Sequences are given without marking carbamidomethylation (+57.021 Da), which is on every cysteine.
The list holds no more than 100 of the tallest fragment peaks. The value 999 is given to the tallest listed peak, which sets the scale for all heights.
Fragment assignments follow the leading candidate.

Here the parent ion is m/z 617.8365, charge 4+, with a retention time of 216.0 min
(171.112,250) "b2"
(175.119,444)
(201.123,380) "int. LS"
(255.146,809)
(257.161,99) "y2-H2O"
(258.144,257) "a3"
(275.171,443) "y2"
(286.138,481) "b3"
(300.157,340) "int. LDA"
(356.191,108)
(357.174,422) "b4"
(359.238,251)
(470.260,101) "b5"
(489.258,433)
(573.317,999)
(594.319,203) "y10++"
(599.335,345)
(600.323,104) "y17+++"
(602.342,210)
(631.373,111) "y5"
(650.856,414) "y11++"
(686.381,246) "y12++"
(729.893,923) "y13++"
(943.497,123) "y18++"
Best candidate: GLDALLSGPSVSALEEQAVKIDQK - firm
Modified residues: none
Formula: C107H182N28O38
Matched intensity: 58%
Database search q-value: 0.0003
Protein match: Probable chromosome-partitioning protein ParB (parB, P0A151)
Residues whose order the peaks leave open: G1-L2, G8-V11, E15-V19, K20-D22, Q23-K24

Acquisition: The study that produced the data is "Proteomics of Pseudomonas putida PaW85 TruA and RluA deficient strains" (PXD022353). In terms of species, the sample is from Pseudomonas putida KT2440. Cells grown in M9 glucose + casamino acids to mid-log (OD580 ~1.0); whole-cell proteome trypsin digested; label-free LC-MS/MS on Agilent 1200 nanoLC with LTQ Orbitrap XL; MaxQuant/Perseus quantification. Sample conditions: strain: PaW85 (KT2440 isogenic); material: whole cells; genotype: rluA deletion; medium: M9 glucose + casamino acids; time: mid-log phase. Proteins were subjected to digestion with trypsin. Acquisition instrument: LTQ Orbitrap XL.